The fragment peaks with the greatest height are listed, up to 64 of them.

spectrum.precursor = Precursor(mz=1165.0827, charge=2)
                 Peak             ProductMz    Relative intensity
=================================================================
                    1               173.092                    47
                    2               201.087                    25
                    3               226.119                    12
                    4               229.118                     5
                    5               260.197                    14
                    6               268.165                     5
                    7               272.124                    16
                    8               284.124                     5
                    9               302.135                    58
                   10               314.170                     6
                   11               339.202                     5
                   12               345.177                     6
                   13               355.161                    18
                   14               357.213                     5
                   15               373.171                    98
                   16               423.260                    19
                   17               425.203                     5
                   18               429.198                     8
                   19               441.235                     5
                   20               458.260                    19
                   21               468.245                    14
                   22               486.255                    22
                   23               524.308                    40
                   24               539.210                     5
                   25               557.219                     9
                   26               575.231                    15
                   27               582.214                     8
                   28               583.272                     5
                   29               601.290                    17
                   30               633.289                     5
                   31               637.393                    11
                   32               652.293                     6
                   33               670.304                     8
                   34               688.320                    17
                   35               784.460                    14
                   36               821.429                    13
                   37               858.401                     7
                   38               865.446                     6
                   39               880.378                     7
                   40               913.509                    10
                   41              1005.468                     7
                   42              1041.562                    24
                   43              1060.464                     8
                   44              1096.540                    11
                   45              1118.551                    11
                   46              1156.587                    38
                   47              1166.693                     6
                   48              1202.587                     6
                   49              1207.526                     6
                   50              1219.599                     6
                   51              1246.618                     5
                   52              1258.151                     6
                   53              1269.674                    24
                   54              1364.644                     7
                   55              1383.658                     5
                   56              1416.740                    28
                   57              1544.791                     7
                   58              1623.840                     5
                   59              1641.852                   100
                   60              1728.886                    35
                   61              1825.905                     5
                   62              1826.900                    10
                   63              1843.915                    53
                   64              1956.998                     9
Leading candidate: TAEAIDSPQFLDQEFITYIK (prob. 99%)
Formula: C107H161N23O35
Monoisotopic mass: 2328.1525 Da
Organism: Synechocystis sp.
Neutral mass: 2328.151 Da
Interpreted peaks:
1641.852: y13+
373.171: b4+
302.135: b3+
1843.915: y15+
173.092: b2+
524.308: y4+
1156.587: y9+
1728.886: y14+
1416.740: y11+
201.087: int(AE)
1041.562: y8+
1269.674: y10+
486.255: b5+
458.260: a5+
423.260: y3+
355.161: b4-H2O+
688.320: b7+
272.124: int(AEA)
784.460: y6+
260.197: y2+
468.245: b5-H2O+
821.429: y13++
226.119: int(PQ)
637.393: y5+
913.509: y7+
1826.900: y15-NH3+
1956.998: y16+
670.304: b7-H2O+
429.198: int(EAID)
1544.791: y12+
345.177: a4+
314.170: int(EAI)
284.124: b3-H2O+
1825.905: y15-H2O+
1623.840: y13-H2O+
583.272: b6-H2O+
229.118: int(ID)

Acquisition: The specimen is from Synechocystis sp. PCC 6803 substr. GT-I. Conditions of this sample: strain: PCC 6803 substrain GT-I; material: cells; medium: BG-11; setting: turbidostat photobioreactor, artificial day-night light regime, 7% CO2. The peptides result from digestion with trypsin. Data were collected with HCD fragmentation on Q Exactive HF.